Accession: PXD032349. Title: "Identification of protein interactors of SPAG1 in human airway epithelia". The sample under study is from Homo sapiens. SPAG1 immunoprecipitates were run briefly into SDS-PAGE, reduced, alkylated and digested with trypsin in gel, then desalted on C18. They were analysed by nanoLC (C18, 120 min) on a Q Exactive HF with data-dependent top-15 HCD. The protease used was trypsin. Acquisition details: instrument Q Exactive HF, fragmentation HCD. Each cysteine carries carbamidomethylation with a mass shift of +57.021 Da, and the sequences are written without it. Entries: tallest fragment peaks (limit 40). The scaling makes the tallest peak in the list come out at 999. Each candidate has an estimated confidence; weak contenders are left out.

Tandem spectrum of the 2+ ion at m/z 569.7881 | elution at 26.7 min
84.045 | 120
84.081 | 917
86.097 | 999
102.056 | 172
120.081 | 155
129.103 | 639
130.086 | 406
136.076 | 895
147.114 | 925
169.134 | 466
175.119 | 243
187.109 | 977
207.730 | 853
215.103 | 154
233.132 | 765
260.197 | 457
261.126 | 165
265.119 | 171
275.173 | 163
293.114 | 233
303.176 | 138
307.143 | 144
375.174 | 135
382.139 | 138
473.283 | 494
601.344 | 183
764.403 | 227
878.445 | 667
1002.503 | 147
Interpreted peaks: 86.097: L/I immonium, 136.076: Y immonium, 233.132: a2, 878.445: y7, 473.283: y4, 175.119: y1, 764.403: y6, 601.344: y5, 261.126: b2, 303.176: y2, 375.174: b3, 84.045: Q-NH3 immonium
Call: M(ox)LNYQGLQR
How sure: almost certain, 99%
Modifications: oxidation on M1
Chemical formula: C48H79N15O15S
Calculated mass: 1137.5601 Da
Bonds covered: 6 of 8
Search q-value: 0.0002
Protein's organism: Homo sapiens
Measured neutral mass: 1137.562 Da
Order not fixed by the main ion series: M1-L2, G6-L7